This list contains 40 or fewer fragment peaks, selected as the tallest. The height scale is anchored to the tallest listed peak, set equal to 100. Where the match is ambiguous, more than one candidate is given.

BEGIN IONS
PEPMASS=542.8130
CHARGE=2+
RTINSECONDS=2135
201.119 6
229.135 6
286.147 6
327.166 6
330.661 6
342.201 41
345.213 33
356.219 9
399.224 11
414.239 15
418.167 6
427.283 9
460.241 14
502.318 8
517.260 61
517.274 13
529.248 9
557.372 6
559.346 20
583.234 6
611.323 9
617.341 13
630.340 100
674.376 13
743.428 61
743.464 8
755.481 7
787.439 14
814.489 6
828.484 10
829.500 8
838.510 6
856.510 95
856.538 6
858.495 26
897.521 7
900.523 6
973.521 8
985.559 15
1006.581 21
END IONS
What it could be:
- VELLIGDPTK [high, 99%]
Modifications: none; Chemical formula: C49H85N11O16; Error: -5.6 ppm; Explained intensity: 61%; Bond coverage: 7 of 9; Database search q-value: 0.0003; Source protein: GDP-mannose 4,6-dehydratase (gmd, A0A0H3C5Y5); Position in protein: 312-321; Protein's organism: Caulobacter vibrioides; Neutral mass: 1083.611 Da; Order not fixed by the main ion series: P8-K10
Annotated peaks:
342.201,b3
345.213,y3
356.219,internal ELL
399.224,internal LIGD
460.241,y4
517.260,y5
630.340,y6
743.428,y7
838.510,y8-H2O
856.510,y8
985.559,y9

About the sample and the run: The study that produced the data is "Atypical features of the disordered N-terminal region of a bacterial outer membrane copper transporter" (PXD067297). The sample analysed here came from Caulobacter vibrioides NA1000. Recorded for this sample: strain: NA1000; medium: PYE. The sample was digested using trypsin. Analysis was carried out on timsTOF Pro.